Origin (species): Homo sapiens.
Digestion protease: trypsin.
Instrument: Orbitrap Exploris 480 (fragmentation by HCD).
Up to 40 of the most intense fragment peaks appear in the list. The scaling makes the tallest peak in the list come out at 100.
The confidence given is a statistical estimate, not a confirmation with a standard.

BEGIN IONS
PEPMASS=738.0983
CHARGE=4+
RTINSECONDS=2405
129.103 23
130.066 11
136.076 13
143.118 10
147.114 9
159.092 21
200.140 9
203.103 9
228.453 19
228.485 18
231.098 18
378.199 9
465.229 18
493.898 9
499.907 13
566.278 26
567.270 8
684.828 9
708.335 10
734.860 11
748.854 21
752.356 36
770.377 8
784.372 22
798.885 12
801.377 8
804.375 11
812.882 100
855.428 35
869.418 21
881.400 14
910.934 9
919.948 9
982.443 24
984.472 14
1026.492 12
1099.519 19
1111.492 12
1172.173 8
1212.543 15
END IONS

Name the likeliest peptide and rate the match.
* (pyro)-QRRVEHNQSYSQAGITETEWTSGSSK: 99%

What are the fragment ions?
{"129.103": "y1-H2O", "136.076": "imm. Y", "147.114": "y1", "159.092": "imm. W", "203.103": "int. TE-CO", "231.098": "int. TE", "378.199": "y4", "465.229": "y5", "566.278": "y6", "684.828": "b11^2", "748.854": "b12^2", "752.356": "y7", "784.372": "b13^2", "804.375": "b14-NH3^2", "812.882": "b14^2", "869.418": "b15^2", "881.400": "y8", "910.934": "b16-H2O^2", "919.948": "b16^2", "982.443": "y9", "984.472": "b17^2", "1026.492": "b18-NH3^2", "1099.519": "b19^2", "1111.492": "y10", "1212.543": "y11"}